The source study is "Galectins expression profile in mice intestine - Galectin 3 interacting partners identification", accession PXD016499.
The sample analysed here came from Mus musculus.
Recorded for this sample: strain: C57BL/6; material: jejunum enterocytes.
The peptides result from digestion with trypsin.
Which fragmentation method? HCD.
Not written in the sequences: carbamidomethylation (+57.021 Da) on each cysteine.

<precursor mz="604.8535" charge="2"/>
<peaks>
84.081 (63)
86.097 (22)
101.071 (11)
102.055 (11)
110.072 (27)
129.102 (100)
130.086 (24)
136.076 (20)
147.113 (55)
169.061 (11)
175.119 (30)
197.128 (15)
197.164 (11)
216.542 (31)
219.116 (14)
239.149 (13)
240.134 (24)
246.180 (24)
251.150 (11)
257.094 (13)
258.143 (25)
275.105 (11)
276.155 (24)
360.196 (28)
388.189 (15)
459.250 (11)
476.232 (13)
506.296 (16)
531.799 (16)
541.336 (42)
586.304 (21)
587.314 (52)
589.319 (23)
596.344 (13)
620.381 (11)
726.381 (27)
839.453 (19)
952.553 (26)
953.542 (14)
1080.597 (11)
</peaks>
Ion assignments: 147.113 -> y1; 276.155 -> y2; 476.232 -> y4; 589.319 -> y5; 726.381 -> y6; 839.453 -> y7; 952.553 -> y8; 1080.597 -> y9; 620.381 -> b5; 531.799 -> b9^2; 129.102 -> y1-18; 130.086 -> y1-17; 258.143 -> y2-18; 239.149 -> b2-18; 240.134 -> b2-17; 596.344 -> prec-17^2; 84.081 -> imm(K-17); 86.097 -> imm(L/I); 101.071 -> imm(Q); 102.055 -> imm(E); 110.072 -> imm(H)
ID: KQLLHLAEEK, probability 99%
PTMs: none | Molecular formula: C54H93N15O16 | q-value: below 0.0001 | From protein: Vigilin (Hdlbp, Q8VDJ3) | Protein positions: 714-723 | Neutral mass: 1207.692 Da | Stretches of unproven order: A7-E8